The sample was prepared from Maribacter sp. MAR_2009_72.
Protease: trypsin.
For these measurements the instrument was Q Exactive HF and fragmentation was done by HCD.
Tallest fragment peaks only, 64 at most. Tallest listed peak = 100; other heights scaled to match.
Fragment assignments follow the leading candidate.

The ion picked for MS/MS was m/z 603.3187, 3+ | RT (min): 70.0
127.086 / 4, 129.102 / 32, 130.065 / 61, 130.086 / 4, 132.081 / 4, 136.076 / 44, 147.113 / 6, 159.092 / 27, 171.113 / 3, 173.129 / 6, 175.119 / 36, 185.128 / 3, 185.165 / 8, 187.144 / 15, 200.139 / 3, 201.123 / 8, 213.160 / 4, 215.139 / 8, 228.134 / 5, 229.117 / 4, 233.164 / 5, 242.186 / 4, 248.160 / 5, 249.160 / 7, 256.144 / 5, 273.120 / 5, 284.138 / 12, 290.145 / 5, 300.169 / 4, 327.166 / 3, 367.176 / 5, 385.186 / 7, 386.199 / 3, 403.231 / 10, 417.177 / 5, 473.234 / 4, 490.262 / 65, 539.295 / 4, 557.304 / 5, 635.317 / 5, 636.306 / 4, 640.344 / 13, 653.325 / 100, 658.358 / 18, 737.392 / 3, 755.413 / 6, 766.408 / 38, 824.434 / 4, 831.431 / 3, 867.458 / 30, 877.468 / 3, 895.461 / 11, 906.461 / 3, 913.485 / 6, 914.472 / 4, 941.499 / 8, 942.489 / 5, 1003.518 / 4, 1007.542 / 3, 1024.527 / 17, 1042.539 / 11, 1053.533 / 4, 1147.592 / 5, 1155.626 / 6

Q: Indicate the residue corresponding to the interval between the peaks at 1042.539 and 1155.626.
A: The match is leucine or isoleucine (L/I): gap 113.087, residue mass 113.084.

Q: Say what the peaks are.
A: y1 +R (175.119) | y2 +D (290.145) | y3 +L (403.231) | y4 +S (490.262) | y5 +Y (653.325) | y5++ (327.166) | y6 +L (766.408) | y7 +T (867.458) | y8 +W (1053.533) | b2 +KL (242.186) | b4 +WQ[Deamidated] (557.304) | b5 +T (658.358) | b6 +P (755.413) | b7 +W (941.499) | b8 +T (1042.539) | b9 +L (1155.626) | y2-NH3 (273.120) | y3-NH3 (386.199) | y4-NH3 (473.234) | y5-H2O (635.317) | y5-NH3 (636.306) | y13-H2O++ (831.431) | b4-H2O (539.295) | b5-H2O (640.344) | b6-H2O (737.392) | b8-H2O (1024.527) | int. SL-CO (173.129) | int. TL-CO (187.144) | int. SL (201.123) | int. TL (215.139) | int. LD (229.117) | int. PW-CO (256.144) | int. PW (284.138) | int. LW (300.169) | int. TPW-H2O (367.176) | int. TPW (385.186) | int. WQ[Deamidated]T (417.177) | Imm-Y (136.076) | Imm-W (159.092)

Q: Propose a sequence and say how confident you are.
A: KLWQ[Deamidated]TPWTLYSLDR
Conf.: high, 98%
Other possibilities: none

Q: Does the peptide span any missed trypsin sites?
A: 1, on the C-terminal side of K1.